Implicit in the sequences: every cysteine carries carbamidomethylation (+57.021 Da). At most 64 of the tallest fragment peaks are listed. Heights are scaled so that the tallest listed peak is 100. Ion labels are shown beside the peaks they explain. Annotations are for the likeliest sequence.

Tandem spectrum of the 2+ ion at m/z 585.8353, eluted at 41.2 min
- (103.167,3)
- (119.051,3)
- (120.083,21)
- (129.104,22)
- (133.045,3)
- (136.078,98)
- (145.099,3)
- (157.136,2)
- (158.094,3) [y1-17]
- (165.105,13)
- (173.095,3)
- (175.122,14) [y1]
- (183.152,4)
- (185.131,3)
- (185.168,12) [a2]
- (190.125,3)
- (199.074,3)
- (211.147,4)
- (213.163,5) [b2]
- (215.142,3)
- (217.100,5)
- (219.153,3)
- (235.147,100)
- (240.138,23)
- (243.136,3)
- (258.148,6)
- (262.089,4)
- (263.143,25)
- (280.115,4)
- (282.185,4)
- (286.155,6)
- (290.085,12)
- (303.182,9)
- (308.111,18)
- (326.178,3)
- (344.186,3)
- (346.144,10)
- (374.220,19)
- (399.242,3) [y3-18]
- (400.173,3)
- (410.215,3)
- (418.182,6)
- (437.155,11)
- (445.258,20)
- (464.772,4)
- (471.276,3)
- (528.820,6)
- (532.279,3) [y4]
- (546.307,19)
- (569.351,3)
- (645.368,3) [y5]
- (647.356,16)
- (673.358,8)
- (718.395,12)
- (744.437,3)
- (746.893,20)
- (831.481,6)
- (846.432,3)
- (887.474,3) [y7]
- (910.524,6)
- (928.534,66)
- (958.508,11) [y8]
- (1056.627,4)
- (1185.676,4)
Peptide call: VIANQIDEIR (90%)
Modifications: none; Elemental formula: C50H87N15O17; Precursor mass error: +13.3 ppm; Explained intensity: 8%; Bonds covered: 5 of 9; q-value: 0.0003; Observed mass: 1169.656 Da; Stretches of unproven order: V1-I2, N4-Q5, D7-I9
Likely also present: YVFCEKPLATTAAGAR, charge 3, m/z 585.64; its peaks: b2 263.14, y3 303.18, y4 374.22, b3 410.22, y5 445.26, y6 546.31, y7 647.36, y8 718.40, y9 831.48, y10 928.53, y11 1056.63, y12 1185.68

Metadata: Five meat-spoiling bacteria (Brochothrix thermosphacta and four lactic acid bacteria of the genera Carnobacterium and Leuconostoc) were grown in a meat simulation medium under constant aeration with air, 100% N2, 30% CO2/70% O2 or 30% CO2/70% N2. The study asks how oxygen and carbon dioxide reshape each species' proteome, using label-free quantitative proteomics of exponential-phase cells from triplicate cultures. Recorded for this sample: material: bacterial cells; medium: meat simulation medium; time: exponential growth phase. The protease used was trypsin. How were the spectra acquired? On Q Exactive HF-X, using HCD.